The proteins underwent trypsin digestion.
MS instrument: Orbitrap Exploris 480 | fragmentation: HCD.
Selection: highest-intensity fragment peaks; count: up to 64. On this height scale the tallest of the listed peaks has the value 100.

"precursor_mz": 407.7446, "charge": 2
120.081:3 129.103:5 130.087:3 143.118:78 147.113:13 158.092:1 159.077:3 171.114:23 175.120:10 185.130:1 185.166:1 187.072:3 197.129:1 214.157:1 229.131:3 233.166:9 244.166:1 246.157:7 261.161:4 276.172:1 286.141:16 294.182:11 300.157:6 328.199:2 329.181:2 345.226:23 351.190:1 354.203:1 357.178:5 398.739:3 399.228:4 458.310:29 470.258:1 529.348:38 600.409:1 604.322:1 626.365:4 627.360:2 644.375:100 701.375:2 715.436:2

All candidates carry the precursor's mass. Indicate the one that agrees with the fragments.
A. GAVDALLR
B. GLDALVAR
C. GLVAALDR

Option: B; peptide: GLDALVAR. The b and y ion matches total 2 for A, 10 for B and 3 for C.

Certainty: 99%
Marked peaks: 175.12 (y1); 246.16 (y2); 345.23 (y3); 458.31 (y4); 529.35 (y5); 644.38 (y6); 171.11 (b2); 286.14 (b3); 357.18 (b4); 470.26 (b5); 158.09 (y1-NH3); 229.13 (y2-NH3); 328.20 (y3-NH3); 626.37 (y6-H2O); 143.12 (a2); 329.18 (a4); 398.74 (p-H2O++); 399.23 (p-NH3++); 159.08 (DA-CO internal); 185.13 (AL internal); 187.07 (DA internal); 300.16 (LDA internal)